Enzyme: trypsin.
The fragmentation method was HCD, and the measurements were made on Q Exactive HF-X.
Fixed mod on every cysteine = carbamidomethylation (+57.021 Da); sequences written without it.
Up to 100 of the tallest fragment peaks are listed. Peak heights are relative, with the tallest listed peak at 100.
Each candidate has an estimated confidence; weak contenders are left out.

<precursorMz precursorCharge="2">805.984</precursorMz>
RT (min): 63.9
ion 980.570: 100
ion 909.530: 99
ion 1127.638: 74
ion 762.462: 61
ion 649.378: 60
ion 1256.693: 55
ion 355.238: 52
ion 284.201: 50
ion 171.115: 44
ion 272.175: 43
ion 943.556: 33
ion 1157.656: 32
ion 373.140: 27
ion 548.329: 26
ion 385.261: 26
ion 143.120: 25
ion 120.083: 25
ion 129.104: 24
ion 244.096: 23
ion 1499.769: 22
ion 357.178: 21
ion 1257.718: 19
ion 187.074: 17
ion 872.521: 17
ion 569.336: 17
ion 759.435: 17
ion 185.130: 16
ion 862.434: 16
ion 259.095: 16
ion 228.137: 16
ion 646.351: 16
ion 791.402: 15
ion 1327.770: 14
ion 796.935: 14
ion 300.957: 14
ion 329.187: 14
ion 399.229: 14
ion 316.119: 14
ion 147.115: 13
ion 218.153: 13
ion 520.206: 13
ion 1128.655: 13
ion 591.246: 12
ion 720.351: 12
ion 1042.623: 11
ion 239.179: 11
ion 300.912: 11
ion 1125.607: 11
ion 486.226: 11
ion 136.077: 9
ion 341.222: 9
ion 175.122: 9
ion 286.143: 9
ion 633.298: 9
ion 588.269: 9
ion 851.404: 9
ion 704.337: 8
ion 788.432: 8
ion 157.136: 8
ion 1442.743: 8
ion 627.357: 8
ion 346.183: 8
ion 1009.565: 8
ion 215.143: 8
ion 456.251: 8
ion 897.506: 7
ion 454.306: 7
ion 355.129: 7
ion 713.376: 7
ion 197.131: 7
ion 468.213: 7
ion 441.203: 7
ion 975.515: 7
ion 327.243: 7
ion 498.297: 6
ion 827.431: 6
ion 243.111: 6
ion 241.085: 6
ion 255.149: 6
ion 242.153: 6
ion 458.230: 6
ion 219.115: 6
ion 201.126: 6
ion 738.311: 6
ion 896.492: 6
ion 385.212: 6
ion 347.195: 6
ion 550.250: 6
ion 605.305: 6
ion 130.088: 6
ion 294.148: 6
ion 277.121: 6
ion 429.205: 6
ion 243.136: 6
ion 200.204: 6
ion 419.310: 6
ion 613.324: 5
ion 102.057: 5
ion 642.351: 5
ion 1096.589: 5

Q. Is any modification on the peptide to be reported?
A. No, none to report.

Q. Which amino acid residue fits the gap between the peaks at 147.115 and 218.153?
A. Observed difference: 71.038. Matching residue: alanine (A). Residue mass: 71.037.

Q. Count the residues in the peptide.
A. Its length is 16 residues.

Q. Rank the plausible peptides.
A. AVIAVDVAILDEAIAK
ID confidence: high

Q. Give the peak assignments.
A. 102.057 = imm E, 129.104 = y1-H2O, 130.088 = y1-NH3, 143.120 = a2, 147.115 = y1, 171.115 = b2, 201.126 = y2-NH3, 218.153 = y2, 284.201 = b3, 286.143 = int. AVD, 316.119 = int. DEA, 327.243 = a4, 355.238 = b4, 385.212 = int. AVDV, 399.229 = int. IAVD, 429.205 = int. LDEA, 454.306 = b5, 569.336 = b6, 646.351 = y6, 759.435 = y7, 872.521 = y8, 943.556 = y9, 1042.623 = y10, 1157.656 = y11, 1327.770 = y13
Probably co-isolated: IGGEEFAFLTYLPR/2 at m/z 806.94, with 175.122 = y1, 228.137 = b3, 272.175 = y2, 385.261 = y3, 486.226 = b5, 548.329 = y4, 633.298 = b6, 649.378 = y5, 704.337 = b7, 762.462 = y6, 851.404 = b8, 909.530 = y7, 980.570 = y8, 1127.638 = y9, 1442.743 = y12, 1499.769 = y13